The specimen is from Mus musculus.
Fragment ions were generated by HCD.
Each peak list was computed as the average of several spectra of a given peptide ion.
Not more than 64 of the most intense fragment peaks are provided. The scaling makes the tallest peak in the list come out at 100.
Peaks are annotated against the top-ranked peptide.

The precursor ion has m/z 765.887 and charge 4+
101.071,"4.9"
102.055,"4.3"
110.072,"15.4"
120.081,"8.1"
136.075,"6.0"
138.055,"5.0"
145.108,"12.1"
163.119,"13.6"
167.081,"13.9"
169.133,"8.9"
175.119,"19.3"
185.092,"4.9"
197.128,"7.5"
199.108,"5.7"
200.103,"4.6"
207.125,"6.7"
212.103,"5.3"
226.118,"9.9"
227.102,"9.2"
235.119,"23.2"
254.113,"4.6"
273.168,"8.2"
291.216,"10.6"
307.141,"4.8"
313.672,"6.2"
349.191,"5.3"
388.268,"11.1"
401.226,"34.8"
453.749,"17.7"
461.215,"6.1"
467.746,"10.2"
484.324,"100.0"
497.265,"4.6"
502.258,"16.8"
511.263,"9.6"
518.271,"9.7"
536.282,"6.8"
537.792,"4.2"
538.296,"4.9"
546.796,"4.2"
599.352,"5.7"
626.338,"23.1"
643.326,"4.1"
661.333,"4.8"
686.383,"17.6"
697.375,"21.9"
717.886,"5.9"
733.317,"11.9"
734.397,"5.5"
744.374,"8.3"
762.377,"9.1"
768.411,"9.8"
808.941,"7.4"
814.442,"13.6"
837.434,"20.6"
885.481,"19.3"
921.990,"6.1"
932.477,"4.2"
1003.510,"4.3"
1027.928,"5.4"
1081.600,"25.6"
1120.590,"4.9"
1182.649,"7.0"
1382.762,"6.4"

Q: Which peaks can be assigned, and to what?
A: 175.12 -> y1; 484.32 -> y4; 599.35 -> y5; 686.38 -> y6; 814.44 -> y7; 885.48 -> y8; 1081.60 -> y10; 1182.65 -> y11; 1382.76 -> y13; 808.94 -> y15^2; 921.99 -> y17^2; 273.17 -> b1; 401.23 -> b2; 626.34 -> b4; 697.38 -> b5; 768.41 -> b6; 837.43 -> b7-H3PO4; 1120.59 -> b10-H3PO4; 167.08 -> int(PS-H2O); 169.13 -> int(VP-CO); 185.09 -> int(PS); 197.13 -> int(VP); 199.11 -> int(TP); 200.10 -> int(QA); 207.13 -> int(PH-CO); 226.12 -> int(QP); 227.10 -> int(PE); 235.12 -> int(PH); 461.22 -> int(PEPH); 536.28 -> int(PHSLT); 661.33 -> int(PEPHSL); 101.07 -> immonium Q; 102.06 -> immonium E; 110.07 -> immonium H; 145.11 -> tag ion

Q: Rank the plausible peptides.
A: (itraq4)-QQPQAAS(ph)PSVPEPHSLTPVAQSDPLVR
Estimated probability: 98%

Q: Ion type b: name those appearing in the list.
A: b1, b2, b4, b5 and b6.

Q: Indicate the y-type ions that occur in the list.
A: y1, y4, y5, y6, y7, y8, y10, y11, y13, y15 and y17.

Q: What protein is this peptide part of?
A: Caprin-1 (Caprin1, Q60865), residues 327 to 353.

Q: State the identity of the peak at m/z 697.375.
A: The annotation at m/z 697.375 is b5, which stands for the first 5 residues (QQPQA), charge 1+.